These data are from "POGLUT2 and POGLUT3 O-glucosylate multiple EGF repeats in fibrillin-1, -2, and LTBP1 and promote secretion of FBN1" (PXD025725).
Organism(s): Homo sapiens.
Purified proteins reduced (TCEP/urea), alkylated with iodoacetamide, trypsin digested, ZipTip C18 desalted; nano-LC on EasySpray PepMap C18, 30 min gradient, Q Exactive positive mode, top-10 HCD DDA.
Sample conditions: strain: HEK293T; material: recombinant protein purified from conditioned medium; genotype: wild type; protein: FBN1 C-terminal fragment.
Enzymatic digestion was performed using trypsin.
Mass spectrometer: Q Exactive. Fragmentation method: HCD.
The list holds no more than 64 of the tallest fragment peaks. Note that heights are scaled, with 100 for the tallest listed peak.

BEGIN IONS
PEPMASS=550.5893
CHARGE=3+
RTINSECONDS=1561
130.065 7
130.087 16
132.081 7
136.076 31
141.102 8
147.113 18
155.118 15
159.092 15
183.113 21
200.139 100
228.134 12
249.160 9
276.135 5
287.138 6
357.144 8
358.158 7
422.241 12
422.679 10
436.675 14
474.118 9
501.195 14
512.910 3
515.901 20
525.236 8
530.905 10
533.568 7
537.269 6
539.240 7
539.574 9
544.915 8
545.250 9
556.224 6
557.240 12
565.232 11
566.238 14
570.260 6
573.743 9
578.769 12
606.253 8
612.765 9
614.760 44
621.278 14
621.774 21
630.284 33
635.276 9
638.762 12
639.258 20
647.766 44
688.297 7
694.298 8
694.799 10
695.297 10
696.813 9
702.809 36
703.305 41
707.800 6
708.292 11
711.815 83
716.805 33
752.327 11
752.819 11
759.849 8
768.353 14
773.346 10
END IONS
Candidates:
1. NLYINSELQDFQK with a calcium ion in place of two protons (+37.947 Da) (unlocalised) | strong, 90%
From protein: Slit homolog 2 protein (SLIT2, O94813); Protein's organism: Homo sapiens; Measured neutral mass: 1648.746 Da
Assignments: 130.087 [y1-NH3] | 136.076 [imm. Y] | 147.113 [y1] | 200.139 [a2] | 228.134 [b2] | 276.135 [int(FQ)] | 422.241 [y3] | 537.269 [y4] | 544.915 [precursor-NH3+++] | 545.250 [precursor-NH3+++ isotope] | 565.232 [y9-NH3++] | 573.743 [y9++] | 621.278 [y10-H2O++] | 621.774 [y10-NH3++] | 630.284 [y10++] | 702.809 [y11-H2O++] | 703.305 [y11-NH3++] | 711.815 [y11++] | 759.849 [y12-NH3++] | 768.353 [y12++]